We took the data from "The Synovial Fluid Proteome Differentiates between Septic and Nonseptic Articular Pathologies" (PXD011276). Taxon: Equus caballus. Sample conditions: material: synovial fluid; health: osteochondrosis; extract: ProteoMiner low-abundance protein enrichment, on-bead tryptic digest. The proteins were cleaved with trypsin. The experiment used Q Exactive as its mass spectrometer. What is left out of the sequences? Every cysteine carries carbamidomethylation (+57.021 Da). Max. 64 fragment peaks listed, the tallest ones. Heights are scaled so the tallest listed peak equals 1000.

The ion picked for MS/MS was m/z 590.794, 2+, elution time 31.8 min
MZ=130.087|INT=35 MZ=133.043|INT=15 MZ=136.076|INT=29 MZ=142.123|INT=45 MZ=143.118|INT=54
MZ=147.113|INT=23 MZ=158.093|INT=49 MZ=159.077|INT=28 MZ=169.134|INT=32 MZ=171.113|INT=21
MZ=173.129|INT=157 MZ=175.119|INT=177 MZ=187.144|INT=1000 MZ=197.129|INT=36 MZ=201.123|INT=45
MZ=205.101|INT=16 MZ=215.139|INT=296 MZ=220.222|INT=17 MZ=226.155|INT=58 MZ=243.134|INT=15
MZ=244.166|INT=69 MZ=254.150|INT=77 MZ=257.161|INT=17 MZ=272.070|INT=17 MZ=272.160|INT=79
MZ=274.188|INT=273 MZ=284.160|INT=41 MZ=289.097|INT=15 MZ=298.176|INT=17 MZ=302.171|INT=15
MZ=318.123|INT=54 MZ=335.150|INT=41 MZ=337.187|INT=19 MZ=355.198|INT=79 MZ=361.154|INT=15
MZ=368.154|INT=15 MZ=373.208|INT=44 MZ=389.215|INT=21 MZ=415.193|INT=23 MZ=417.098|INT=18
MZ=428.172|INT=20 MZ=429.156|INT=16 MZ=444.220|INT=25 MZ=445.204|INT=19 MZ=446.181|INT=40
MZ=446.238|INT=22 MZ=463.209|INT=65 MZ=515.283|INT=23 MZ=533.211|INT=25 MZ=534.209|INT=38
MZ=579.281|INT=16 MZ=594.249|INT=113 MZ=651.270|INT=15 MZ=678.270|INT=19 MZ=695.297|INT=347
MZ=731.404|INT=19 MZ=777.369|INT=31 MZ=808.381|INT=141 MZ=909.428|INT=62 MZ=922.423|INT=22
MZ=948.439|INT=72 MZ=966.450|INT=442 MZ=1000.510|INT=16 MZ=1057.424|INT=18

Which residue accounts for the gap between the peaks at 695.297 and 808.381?
The distance between the peaks is 113.084, which fits the residue mass of leucine or isoleucine (L/I), 113.084.

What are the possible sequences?
- TLGTITMQCR (prob. 99%)

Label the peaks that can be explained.
133.043 C(cam) immonium; 143.118 internal LG-28; 158.093 y1-17; 159.077 internal GT; 171.113 internal LG; 175.119 y1; 187.144 a2; 197.129 b2-18; 215.139 b2; 244.166 a3; 254.150 b3-18; 272.160 b3; 289.097 internal QC; 318.123 y2-17; 335.150 y2; 355.198 b4-18; 361.154 internal TMQ; 373.208 b4; 446.181 y3-17; 463.209 y3; 594.249 y4; 678.270 y5-17; 695.297 y5; 808.381 y6; 909.428 y7; 948.439 y8-18; 966.450 y8